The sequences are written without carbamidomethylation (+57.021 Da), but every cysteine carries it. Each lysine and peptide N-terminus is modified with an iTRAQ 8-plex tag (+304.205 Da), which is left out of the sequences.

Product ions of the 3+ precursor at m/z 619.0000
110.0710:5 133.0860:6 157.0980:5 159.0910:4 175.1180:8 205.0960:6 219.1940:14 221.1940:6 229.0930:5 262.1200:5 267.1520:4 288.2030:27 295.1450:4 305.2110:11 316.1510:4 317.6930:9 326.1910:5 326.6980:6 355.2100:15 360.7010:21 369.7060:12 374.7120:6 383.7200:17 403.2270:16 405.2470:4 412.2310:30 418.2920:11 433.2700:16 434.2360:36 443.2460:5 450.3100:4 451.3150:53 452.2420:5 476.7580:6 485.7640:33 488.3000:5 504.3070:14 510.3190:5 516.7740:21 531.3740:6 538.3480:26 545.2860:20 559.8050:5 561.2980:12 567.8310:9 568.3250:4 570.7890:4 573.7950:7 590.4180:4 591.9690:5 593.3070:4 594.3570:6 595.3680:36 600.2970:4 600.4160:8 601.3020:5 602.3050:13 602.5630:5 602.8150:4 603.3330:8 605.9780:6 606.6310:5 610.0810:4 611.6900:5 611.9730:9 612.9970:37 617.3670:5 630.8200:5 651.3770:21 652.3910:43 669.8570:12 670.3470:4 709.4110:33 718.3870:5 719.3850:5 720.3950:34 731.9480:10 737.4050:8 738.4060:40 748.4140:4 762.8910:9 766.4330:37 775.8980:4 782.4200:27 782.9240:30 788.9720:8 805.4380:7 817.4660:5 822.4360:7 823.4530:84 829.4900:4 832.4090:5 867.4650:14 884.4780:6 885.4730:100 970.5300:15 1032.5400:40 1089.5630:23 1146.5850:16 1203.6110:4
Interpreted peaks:
mz,ion
451.3150,y(1)
538.3480,y(2)
595.3680,y(3)
652.3910,y(4)
326.6980,y(4)++
709.4110,y(5)
355.2100,y(5)++
766.4330,y(6)
383.7200,y(6)++
823.4530,y(7)
412.2310,y(7)++
970.5300,y(8)
485.7640,y(8)++
602.8150,y(10)++
433.2700,b(1)
504.3070,b(2)
651.3770,b(3)
738.4060,b(4)
885.4730,b(5)
1032.5400,b(6)
1089.5630,b(7)
1146.5850,b(8)
1203.6110,b(9)
317.6930,y(4)-H2O++
374.7120,y(6)-H2O++
805.4380,y(7)-H2O
403.2270,y(7)-H2O++
476.7580,y(8)-H2O++
720.3950,b(4)-H2O
867.4650,b(5)-H2O
612.9970,prec-H2O+++
205.0960,int FG
229.0930,int GGGG
262.1200,int FGG
295.1450,int FF
305.2110,tag ion
Likeliest peptide: QAFSFFGGGGGSK, 99%
Mods: only the fixed ones
Monoisotopic mass: 1853.9886 Da
Cleavages seen: 12 of 12
From protein: Cathepsin propeptide inhibitor domain-containing protein (PTTT1_LOCUS478, A0A8J9SWT6)
Protein positions: 563-575

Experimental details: The sample derives from Phaeodactylum tricornutum. Experimental condition: material: cells. The protease here was trypsin. Instrument for these spectra: LTQ Orbitrap Velos.